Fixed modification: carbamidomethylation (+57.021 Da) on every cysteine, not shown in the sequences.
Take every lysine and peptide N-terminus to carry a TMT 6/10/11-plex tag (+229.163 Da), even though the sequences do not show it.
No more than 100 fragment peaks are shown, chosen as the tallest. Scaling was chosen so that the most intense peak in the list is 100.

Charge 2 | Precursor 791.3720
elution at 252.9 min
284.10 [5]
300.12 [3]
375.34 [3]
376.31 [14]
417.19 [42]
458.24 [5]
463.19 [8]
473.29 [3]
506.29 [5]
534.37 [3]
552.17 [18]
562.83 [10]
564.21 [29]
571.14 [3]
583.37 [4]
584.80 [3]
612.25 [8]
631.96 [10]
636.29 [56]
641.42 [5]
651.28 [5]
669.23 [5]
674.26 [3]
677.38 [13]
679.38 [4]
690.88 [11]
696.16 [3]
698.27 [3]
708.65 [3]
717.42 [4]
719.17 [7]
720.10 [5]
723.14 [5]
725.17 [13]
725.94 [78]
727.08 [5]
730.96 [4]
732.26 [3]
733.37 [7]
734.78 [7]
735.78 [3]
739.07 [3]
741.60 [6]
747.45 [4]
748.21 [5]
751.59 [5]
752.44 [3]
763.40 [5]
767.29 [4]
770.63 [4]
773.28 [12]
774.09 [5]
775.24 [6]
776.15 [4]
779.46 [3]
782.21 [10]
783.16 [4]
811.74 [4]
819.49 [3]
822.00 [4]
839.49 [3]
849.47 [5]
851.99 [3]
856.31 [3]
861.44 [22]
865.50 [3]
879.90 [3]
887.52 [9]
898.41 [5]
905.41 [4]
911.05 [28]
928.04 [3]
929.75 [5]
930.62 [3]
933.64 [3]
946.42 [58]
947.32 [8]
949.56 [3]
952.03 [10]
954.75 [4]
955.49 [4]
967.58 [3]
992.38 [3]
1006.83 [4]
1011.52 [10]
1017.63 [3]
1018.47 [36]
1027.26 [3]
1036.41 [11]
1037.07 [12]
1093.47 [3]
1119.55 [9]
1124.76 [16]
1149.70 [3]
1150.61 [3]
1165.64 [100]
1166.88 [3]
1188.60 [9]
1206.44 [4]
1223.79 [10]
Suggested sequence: MAGFPPGMFPWD 99%
Calculated monoisotopic mass: 1580.7359 Da; Error: -4.1 ppm; Backbone bonds with an ion: 6 of 11; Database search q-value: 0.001; Protein match: Sulfotransferase 2A6 (Sult2a6, P22789); Residues: 273-284; Taxon: Rattus norvegicus; Order not fixed by the main ion series: M1-G3, P6-G7, P10-D12
Interpreted peaks: 417.19 [y3], 564.21 [y4], 946.42 [y8], 1093.47 [y9], 636.29 [b4], 733.37 [b5], 887.52 [b7], 1018.47 [b8], 1165.64 [b9], 782.21 [parent-H2O^2+], 947.32 [y8 13C]

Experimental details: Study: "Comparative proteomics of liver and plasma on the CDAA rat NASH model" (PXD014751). The sample comes from Rattus norvegicus. Sample details: strain: Han Wistar (RjHan:WI); time: 12 weeks on diet; diet: CDAA and CSAA animals mixed in one TMT plex. Digestion: trypsin. Data were collected with CID fragmentation on Orbitrap Fusion Lumos. Low-resolution MS/MS; allow 0.5 m/z on fragment masses.